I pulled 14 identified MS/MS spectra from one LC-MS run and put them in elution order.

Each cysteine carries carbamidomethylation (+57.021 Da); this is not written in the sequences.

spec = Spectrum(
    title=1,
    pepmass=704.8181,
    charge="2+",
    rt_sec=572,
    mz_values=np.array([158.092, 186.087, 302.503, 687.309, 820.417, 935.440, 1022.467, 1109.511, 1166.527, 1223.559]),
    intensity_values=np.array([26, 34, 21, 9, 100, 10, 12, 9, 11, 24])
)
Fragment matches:
- 158.092: a2
- 186.087: b2
- 820.417: y8
- 935.440: y9
- 1022.467: y10
- 1109.511: y11
- 1166.527: y12
- 1223.559: y13
Rank 1: NAGGSSDPTTSSTAR (prob. 90%)

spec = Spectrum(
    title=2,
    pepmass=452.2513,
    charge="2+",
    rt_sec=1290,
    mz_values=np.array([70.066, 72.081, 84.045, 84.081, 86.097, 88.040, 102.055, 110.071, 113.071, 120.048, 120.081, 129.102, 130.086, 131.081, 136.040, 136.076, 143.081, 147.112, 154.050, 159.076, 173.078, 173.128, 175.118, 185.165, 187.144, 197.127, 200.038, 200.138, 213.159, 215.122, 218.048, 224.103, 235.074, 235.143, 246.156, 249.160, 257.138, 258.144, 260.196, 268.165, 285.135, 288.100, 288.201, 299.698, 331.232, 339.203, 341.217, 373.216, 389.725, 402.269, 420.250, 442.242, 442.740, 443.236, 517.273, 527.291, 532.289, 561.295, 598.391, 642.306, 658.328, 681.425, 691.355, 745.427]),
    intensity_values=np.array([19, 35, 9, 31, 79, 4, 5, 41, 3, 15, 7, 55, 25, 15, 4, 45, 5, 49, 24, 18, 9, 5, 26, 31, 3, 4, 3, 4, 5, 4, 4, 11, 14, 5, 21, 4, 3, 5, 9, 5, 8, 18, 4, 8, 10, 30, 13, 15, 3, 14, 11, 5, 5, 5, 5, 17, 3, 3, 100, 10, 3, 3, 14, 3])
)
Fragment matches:
- 70.066: Imm-P
- 72.081: Imm-V
- 84.081: Imm-K-NH3
- 86.097: Imm-L/I
- 129.102: y1-H2O
- 130.086: y1-NH3
- 131.081: a2
- 143.081: internal AA
- 147.112: y1
- 159.076: b2
- 197.127: internal PV
- 235.074: internal SM(+15.99)
- 260.196: y2
- 268.165: internal PVA
- 288.100: b3-H2O
- 299.698: y6 2+
- 331.232: y3
- 339.203: internal PVAA
- 341.217: y7-CH4SO 2+
- 373.216: y7 2+
- 402.269: y4
- 420.250: p-CH4SO 2+
- 598.391: y6
- 681.425: y7-CH4SO
- 745.427: y7
Rank 1: ASM(+15.99)PVAAIK (prob. 99%)

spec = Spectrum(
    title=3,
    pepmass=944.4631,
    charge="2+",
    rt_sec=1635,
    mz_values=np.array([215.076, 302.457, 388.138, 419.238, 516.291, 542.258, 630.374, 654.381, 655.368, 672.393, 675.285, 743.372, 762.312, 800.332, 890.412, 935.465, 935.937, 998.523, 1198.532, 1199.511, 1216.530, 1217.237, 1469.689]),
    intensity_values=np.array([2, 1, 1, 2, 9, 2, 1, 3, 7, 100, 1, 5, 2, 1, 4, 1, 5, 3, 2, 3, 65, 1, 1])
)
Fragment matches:
- 388.138: internal EEE
- 419.238: y3
- 542.258: b10-H2O 2+
- 655.368: y5-NH3
- 672.393: y5
- 675.285: b6
- 762.312: b7
- 890.412: b8
- 935.465: p-H2O 2+
- 935.937: p-NH3 2+
- 998.523: y8
- 1198.532: b11-H2O
- 1199.511: b11-NH3
- 1216.530: b11
- 1469.689: b13
Rank 1: SSIEEESKPNDPRPFR (prob. 90%)

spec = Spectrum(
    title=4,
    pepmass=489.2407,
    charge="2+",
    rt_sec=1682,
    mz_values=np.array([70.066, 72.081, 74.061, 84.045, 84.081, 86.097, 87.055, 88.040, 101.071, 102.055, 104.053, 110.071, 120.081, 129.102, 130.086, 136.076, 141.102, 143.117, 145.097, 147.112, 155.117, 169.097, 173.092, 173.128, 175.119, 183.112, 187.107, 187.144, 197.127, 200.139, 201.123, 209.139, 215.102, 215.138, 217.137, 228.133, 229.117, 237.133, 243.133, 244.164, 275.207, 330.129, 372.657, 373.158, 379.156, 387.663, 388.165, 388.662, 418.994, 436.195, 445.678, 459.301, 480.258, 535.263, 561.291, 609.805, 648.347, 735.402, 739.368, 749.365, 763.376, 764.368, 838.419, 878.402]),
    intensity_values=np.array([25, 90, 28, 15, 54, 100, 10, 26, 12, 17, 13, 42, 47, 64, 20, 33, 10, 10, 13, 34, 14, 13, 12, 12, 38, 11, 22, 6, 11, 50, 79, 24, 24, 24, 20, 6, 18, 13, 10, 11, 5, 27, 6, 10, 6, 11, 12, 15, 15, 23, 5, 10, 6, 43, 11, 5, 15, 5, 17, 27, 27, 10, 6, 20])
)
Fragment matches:
- 72.081: Imm-V
- 74.061: Imm-T
- 86.097: Imm-L/I
- 88.040: Imm-D
- 175.119: y1
- 187.107: a2
- 215.102: b2
- 330.129: b3
- 436.195: y3
- 535.263: y4
- 648.347: y5
- 763.376: y6
- 878.402: y7
Rank 1: VDDIVCTR (prob. 99%)

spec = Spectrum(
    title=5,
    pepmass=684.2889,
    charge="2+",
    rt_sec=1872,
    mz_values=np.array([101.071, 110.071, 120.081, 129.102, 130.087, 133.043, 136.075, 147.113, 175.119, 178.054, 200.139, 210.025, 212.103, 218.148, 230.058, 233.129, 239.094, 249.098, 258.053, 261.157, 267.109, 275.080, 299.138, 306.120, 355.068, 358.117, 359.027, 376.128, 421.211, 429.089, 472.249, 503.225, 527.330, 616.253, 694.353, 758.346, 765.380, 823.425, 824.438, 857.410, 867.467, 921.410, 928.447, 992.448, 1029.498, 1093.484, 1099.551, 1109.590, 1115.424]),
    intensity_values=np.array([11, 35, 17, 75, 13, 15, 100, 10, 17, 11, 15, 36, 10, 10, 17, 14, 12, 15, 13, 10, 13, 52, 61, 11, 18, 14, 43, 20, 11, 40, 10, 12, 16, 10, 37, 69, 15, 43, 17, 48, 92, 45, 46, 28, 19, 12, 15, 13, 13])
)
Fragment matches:
- 133.043: a1
- 136.075: Imm-Y
- 175.119: y1
- 258.053: b2-NH3
- 275.080: b2
- 358.117: b3-H2O
- 376.128: b3
- 694.353: y6-CH4SO
- 758.346: y6
- 857.410: y7-CH4SO
- 921.410: y7
- 928.447: y8-CH4SO
- 992.448: y8
- 1029.498: y9-CH4SO
- 1093.484: y9
Rank 1: CNTAYSSVYM(+15.99)R (prob. 99%)

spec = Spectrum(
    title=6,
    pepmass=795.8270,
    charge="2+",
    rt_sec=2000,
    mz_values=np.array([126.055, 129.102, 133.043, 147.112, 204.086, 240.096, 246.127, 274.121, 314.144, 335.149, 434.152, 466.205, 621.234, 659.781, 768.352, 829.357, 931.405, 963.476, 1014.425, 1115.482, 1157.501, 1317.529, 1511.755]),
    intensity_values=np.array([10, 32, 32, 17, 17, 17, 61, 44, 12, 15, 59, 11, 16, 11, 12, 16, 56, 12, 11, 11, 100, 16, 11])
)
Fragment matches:
- 133.043: a1
- 246.127: a2
- 274.121: b2
- 335.149: y2
- 434.152: b3
- 466.205: y8 2+
- 621.234: y5
- 931.405: y8
- 1157.501: y10
- 1317.529: y11
Rank 1: CLCPEPNVGNDCR (prob. 90%)

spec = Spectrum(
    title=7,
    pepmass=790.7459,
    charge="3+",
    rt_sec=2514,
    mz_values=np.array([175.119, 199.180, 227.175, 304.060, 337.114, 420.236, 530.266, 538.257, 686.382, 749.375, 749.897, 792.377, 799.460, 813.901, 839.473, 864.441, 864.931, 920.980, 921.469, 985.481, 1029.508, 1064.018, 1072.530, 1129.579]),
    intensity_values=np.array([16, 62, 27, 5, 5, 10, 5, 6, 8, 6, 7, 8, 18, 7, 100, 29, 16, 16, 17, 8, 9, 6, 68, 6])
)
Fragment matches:
- 175.119: y1
- 199.180: a2
- 227.175: b2
- 420.236: y8 2+
- 813.901: y15 2+
- 839.473: y8
- 864.441: y16 2+
- 920.980: y17 2+
- 985.481: y18 2+
- 1064.018: y20-NH3 2+
- 1072.530: y20 2+
Rank 1: ILSSELTENSQNSKPPSQAALR (prob. 90%)

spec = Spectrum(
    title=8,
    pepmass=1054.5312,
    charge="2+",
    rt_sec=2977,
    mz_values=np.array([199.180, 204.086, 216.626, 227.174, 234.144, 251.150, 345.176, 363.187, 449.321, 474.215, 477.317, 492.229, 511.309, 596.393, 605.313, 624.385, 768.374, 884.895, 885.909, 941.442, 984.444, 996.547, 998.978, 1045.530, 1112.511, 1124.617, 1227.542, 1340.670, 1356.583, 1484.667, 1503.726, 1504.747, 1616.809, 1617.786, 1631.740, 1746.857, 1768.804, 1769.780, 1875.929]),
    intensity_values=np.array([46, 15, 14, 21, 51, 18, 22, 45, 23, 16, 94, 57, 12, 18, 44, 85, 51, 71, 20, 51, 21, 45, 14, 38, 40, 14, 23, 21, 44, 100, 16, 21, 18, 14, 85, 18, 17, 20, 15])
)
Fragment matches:
- 199.180: a2
- 227.174: b2
- 234.144: y2
- 251.150: internal LH
- 345.176: y3-H2O
- 363.187: y3
- 449.321: a4
- 474.215: y4-H2O
- 477.317: b4
- 492.229: y4
- 596.393: a5
- 605.313: y5
- 624.385: b5
- 768.374: y6
- 884.895: y14 2+
- 941.442: y15 2+
- 984.444: y8
- 996.547: b8
- 1045.530: p-H2O 2+
- 1112.511: y9
- 1124.617: b9
- 1227.542: y10
- 1340.670: b11
- 1356.583: y11
- 1484.667: y12
- 1503.726: b12
- 1616.809: b13
- 1631.740: y13
- 1768.804: y14
Rank 1: IILHFKEDQSEYLEESK (prob. 99%)

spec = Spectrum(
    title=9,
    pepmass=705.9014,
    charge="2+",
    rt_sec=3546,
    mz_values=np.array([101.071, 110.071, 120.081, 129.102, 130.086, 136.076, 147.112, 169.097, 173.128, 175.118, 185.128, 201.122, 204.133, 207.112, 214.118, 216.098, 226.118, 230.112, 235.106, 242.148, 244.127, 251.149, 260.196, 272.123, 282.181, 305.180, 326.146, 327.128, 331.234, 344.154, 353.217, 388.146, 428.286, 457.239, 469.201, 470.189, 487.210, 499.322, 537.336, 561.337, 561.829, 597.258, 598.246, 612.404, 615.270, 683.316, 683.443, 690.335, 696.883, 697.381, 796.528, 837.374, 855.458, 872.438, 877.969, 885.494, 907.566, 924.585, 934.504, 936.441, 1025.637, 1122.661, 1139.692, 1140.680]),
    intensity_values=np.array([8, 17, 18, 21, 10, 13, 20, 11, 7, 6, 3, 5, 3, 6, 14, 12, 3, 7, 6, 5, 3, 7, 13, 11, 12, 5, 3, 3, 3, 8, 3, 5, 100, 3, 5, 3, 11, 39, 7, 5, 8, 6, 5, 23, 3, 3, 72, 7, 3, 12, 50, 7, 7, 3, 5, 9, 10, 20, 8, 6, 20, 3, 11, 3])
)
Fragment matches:
- 101.071: Imm-Q
- 129.102: y1-H2O
- 130.086: y1-NH3
- 147.112: y1
- 169.097: internal AP
- 185.128: internal IA
- 214.118: internal VN
- 216.098: internal NT
- 230.112: internal TQ
- 242.148: internal QI
- 244.127: a3
- 260.196: y2
- 272.123: b3
- 282.181: internal LAP
- 326.146: internal NTQ-H2O
- 331.234: y3
- 344.154: internal NTQ
- 353.217: internal ALAP
- 428.286: y4
- 457.239: internal NTQI
- 469.201: b5-H2O
- 470.189: b5-NH3
- 487.210: b5
- 499.322: y5
- 561.337: y11-H2O 2+
- 561.829: y11-NH3 2+
- 597.258: b6-H2O
- 598.246: b6-NH3
- 612.404: y6
- 615.270: b6
- 683.443: y7
- 697.381: p-NH3 2+
- 796.528: y8
- 907.566: y9-NH3
- 924.585: y9
- 1025.637: y10
Rank 1: GDVNTQIALAPAIK (prob. 99%)

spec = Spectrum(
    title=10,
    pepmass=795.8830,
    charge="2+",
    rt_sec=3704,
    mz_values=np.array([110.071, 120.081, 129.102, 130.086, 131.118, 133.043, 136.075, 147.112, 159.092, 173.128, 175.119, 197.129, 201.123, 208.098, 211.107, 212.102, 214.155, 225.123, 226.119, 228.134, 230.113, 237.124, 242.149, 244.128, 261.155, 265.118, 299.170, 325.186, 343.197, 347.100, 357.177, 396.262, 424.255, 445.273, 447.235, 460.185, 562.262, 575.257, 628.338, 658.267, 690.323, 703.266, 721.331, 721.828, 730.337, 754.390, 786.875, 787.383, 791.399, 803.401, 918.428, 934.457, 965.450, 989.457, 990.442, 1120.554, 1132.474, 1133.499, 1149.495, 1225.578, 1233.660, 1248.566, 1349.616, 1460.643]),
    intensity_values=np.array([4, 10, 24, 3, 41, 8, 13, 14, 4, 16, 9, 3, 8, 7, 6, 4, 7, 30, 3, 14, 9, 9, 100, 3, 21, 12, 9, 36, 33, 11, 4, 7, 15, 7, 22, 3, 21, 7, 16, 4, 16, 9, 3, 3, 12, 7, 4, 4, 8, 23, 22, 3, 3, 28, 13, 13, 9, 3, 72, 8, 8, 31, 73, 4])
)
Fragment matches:
- 129.102: y1-H2O
- 130.086: y1-NH3
- 133.043: Imm-C(cam)
- 147.112: y1
- 159.092: Imm-W
- 173.128: internal TV-CO
- 201.123: internal TV
- 212.102: internal QT-H2O
- 214.155: a2
- 225.123: b2-NH3
- 230.113: internal QT
- 242.149: b2
- 244.128: y2-NH3
- 261.155: y2
- 325.186: b3-H2O
- 343.197: b3
- 347.100: internal CAD
- 357.177: internal DLQ
- 424.255: b4-H2O
- 447.235: y3
- 460.185: internal CADL
- 562.262: y4
- 575.257: y9 2+
- 690.323: y5
- 730.337: y12-H2O 2+
- 786.875: p-H2O 2+
- 787.383: p-H2O 2+ isotope
- 803.401: y6
- 918.428: y7
- 989.457: y8
- 1132.474: y9-NH3
- 1149.495: y9
- 1248.566: y10
- 1349.616: y11
- 1460.643: y12-NH3
Rank 1: IQTVCADLQDWNK (prob. 99%)

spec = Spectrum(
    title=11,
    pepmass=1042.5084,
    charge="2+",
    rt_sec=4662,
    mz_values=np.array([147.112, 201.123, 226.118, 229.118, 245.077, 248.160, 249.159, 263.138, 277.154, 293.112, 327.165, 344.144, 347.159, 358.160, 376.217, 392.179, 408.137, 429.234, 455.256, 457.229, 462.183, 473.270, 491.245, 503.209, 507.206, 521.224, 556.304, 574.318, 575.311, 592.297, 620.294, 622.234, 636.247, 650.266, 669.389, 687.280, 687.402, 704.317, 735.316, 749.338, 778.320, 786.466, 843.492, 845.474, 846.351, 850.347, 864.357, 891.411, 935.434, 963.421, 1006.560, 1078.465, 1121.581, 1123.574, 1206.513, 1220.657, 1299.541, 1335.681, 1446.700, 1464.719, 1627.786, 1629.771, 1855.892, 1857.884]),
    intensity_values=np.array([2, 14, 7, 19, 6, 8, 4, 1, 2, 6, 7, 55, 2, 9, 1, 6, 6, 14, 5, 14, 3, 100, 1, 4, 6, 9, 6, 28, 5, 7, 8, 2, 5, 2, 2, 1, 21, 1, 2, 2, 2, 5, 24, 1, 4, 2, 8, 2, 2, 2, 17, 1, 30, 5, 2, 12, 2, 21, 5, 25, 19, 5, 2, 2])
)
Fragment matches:
- 147.112: y1
- 201.123: a2
- 226.118: internal PQ
- 229.118: b2
- 245.077: internal ED
- 248.160: y2
- 249.159: internal LY-CO
- 277.154: internal LY
- 293.112: internal YE
- 327.165: internal TPQ
- 344.144: b3
- 358.160: internal EDL
- 376.217: y3
- 392.179: internal DLY
- 408.137: internal YED
- 429.234: a4
- 455.256: y4-H2O
- 457.229: b4
- 473.270: y4
- 507.206: internal YEDV
- 521.224: internal EDLY
- 556.304: y5-H2O
- 574.318: y5
- 592.297: a5
- 620.294: b5
- 669.389: y6-H2O
- 687.402: y6
- 749.338: b6
- 786.466: y7
- 843.492: y8
- 846.351: b7-H2O
- 864.357: b7
- 935.434: a8
- 963.421: b8
- 1006.560: y9
- 1078.465: b9
- 1121.581: y10
- 1220.657: y11
- 1335.681: y12
- 1446.700: y13-H2O
- 1464.719: y13
- 1627.786: y14
- 1855.892: y16
Rank 1: VEDLYEDVDYGVLTPQTK (prob. 99%)

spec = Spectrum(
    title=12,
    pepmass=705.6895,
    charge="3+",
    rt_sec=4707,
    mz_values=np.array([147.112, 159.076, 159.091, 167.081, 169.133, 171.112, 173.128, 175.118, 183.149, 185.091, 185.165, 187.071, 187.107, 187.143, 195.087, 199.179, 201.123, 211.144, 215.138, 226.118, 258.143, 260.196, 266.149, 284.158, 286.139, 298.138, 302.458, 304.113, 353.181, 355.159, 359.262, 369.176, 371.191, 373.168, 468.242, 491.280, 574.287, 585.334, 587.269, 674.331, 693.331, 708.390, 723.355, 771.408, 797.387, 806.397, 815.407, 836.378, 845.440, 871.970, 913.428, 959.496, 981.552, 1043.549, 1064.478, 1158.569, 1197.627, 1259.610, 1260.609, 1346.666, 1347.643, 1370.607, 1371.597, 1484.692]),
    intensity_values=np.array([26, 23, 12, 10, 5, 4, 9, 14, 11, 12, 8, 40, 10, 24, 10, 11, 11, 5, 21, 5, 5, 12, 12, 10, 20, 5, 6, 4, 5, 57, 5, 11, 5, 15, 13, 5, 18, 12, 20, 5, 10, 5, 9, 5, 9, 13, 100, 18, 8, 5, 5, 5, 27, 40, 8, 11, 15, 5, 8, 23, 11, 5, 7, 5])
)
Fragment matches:
- 147.112: y1
- 159.076: a2
- 167.081: internal PS-H2O
- 171.112: internal AV
- 173.128: internal SI-CO
- 183.149: internal IP-CO
- 185.091: internal PS
- 187.071: b2
- 187.107: internal VS
- 201.123: internal SI
- 211.144: internal IP
- 258.143: a3
- 260.196: y2
- 266.149: internal PSV-H2O
- 284.158: internal PSV
- 286.139: b3
- 304.113: internal STD
- 355.159: b4-H2O
- 359.262: y3
- 371.191: internal PSVS
- 373.168: b4
- 468.242: b5-H2O
- 587.269: internal PSVSTD
- 708.390: y6
- 723.355: y13 2+
- 806.397: y15-H2O 2+
- 815.407: y15 2+
- 845.440: y7
- 1043.549: y9
- 1158.569: y10
- 1259.610: y11
- 1346.666: y12
Rank 1: DAVSIPSVSTDPTHFSDVLK (prob. 99%)

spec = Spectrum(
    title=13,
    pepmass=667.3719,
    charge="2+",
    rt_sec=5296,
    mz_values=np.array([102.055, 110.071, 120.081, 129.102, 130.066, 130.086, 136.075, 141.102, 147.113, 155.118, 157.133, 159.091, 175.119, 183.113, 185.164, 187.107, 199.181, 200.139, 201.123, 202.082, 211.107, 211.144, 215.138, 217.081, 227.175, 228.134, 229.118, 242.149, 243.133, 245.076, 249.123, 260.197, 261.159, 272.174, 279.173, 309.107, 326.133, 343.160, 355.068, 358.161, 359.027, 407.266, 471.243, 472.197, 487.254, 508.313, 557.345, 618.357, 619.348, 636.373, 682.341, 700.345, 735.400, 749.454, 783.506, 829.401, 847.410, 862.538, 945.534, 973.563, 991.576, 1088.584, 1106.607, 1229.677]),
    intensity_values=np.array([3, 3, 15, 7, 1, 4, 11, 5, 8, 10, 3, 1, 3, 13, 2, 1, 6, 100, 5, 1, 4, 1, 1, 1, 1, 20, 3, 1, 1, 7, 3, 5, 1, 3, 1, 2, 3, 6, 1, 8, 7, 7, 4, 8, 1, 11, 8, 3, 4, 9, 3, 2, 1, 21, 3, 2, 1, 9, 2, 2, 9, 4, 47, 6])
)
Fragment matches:
- 102.055: Imm-E
- 120.081: Imm-F
- 129.102: y1-H2O
- 130.086: y1-NH3
- 147.113: y1
- 199.181: internal IL-CO
- 200.139: a2
- 201.123: internal ID-CO
- 211.107: b2-NH3
- 215.138: internal EI-CO
- 217.081: internal DE-CO
- 227.175: internal IL
- 228.134: b2
- 229.118: internal ID
- 242.149: internal LQ
- 243.133: internal EI
- 245.076: internal DE
- 249.123: internal TF
- 260.197: y2
- 261.159: internal FL
- 326.133: b3-NH3
- 343.160: b3
- 358.161: internal IDE
- 407.266: y3
- 471.243: internal IDEI
- 508.313: y4
- 618.357: y5-H2O
- 619.348: y5-NH3
- 636.373: y5
- 749.454: y6
- 862.538: y7
- 973.563: y8-H2O
- 991.576: y8
- 1106.607: y9
Rank 1: NIDEILQTFLK (prob. 99%)

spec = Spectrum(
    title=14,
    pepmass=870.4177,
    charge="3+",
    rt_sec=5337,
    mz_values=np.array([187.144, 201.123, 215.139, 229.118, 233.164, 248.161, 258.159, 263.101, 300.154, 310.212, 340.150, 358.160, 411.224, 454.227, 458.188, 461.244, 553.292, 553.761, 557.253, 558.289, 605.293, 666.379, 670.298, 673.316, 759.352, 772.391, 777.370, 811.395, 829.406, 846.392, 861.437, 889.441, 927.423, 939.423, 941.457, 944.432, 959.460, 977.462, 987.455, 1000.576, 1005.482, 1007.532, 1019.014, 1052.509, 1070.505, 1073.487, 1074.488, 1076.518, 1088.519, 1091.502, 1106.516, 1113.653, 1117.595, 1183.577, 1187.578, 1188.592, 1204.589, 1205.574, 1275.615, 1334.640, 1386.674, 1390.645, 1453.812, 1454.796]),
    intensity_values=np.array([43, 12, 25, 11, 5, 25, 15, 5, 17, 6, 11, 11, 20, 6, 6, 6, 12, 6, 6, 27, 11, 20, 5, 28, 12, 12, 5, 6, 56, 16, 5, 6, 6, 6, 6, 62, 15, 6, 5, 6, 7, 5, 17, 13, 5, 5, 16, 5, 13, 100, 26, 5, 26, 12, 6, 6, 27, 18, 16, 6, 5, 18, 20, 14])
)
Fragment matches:
- 187.144: a2
- 201.123: internal LS
- 215.139: b2
- 229.118: internal ID
- 248.161: y2
- 263.101: internal FD
- 300.154: internal IDA
- 340.150: internal EID-H2O
- 358.160: internal EID
- 411.224: y3
- 558.289: y4
- 673.316: y5
- 759.352: b8-H2O
- 772.391: y6
- 777.370: b8
- 811.395: y7-H2O
- 829.406: y7
- 846.392: b9-H2O
- 927.423: y8-NH3
- 944.432: y8
- 959.460: b10-H2O
- 977.462: b10
- 1073.487: y9-H2O
- 1074.488: y9-NH3
- 1088.519: b11-H2O
- 1091.502: y9
- 1106.516: b11
- 1187.578: y10-NH3
- 1188.592: y10-NH3 isotope
- 1204.589: y10
- 1275.615: y11
- 1334.640: b13
- 1390.645: y12
Rank 1: TLSSSTEASIEIDALFDGVDFYTK (prob. 99%)

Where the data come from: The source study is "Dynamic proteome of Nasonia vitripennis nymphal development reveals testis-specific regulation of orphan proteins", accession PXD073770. Organism of origin: Nasonia vitripennis. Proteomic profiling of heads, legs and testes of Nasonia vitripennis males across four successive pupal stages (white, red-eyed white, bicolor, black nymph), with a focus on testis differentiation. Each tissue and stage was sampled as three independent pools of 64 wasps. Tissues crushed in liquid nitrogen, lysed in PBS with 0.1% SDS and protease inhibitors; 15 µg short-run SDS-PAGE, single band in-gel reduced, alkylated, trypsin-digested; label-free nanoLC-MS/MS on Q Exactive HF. Peptides were produced with trypsin as the protease. Spectra were acquired on Q Exactive HF.